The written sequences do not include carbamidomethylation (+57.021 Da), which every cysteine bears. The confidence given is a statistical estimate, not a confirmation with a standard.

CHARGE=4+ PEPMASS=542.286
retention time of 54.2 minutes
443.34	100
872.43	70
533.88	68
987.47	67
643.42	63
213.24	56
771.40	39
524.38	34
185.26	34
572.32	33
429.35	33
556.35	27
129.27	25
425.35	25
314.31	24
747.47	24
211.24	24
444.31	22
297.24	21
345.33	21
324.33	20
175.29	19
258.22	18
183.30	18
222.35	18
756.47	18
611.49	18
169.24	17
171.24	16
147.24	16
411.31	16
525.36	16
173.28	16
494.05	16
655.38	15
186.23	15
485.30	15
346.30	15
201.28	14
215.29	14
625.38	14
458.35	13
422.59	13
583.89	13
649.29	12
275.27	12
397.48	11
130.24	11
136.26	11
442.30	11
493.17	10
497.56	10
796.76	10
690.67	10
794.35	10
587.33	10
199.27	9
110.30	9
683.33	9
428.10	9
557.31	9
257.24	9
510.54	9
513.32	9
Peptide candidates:
* GQTQHLEKDEMLTVLPAQK, probability 99%
Modifications: none
Molecular formula: C93H156N26O31S
Matched intensity: 24%
Backbone bonds with an ion: 8 of 18
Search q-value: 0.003
Source protein: DNA-directed RNA polymerase (SPN3US_0034, G5DEC7)
Taxon: Salmonella phage
Peak labels:
443.34	100 "y4"
872.43	70 "unknown"
533.88	68 "unknown"
987.47	67 "unknown"
643.42	63 "unknown"
213.24	56 "unknown"
771.40	39 "unknown"
524.38	34 "unknown"
185.26	34 "unknown"
572.32	33 "unknown"
429.35	33 "unknown"
556.35	27 "y5"
129.27	25 "unknown"
425.35	25 "y4-18"
314.31	24 "unknown"
747.47	24 "b13-18^2"
211.24	24 "unknown"
444.31	22 "y4 13C"
297.24	21 "unknown"
345.33	21 "unknown"
324.33	20 "unknown"
175.29	19 "unknown"
258.22	18 "unknown"
183.30	18 "unknown"
222.35	18 "y4^2"
756.47	18 "y7 or b13^2"
611.49	18 "unknown"
169.24	17 "unknown"
171.24	16 "unknown"
147.24	16 "y1"
411.31	16 "unknown"
525.36	16 "unknown"
173.28	16 "unknown"
494.05	16 "unknown"
655.38	15 "y6"
186.23	15 "unknown"
485.30	15 "unknown"
346.30	15 "unknown"
201.28	14 "unknown"
215.29	14 "unknown"
625.38	14 "unknown"
458.35	13 "unknown"
422.59	13 "unknown"
583.89	13 "b10^2"
649.29	12 "b11^2"
275.27	12 "y2"
397.48	11 "unknown"
130.24	11 "unknown"
136.26	11 "unknown"
442.30	11 "unknown"
493.17	10 "unknown"
497.56	10 "unknown"
796.76	10 "unknown"
690.67	10 "unknown"
794.35	10 "b7"
587.33	10 "unknown"
199.27	9 "unknown"
110.30	9 "unknown"
683.33	9 "unknown"
428.10	9 "unknown"
557.31	9 "y5 13C"
257.24	9 "y2-18"
510.54	9 "unknown"
513.32	9 "unknown"

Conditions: Sample species: Salmonella phage SPN3US. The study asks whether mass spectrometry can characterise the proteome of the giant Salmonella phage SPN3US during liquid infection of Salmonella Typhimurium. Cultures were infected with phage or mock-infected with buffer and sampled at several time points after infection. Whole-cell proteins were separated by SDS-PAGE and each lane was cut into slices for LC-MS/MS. Sample details: material: cells; medium: M9CA medium with glucose. Proteins were proteolysed with trypsin. Instrument used: Orbitrap Fusion Lumos. Fragments were measured at unit resolution, so match them within 0.5 m/z.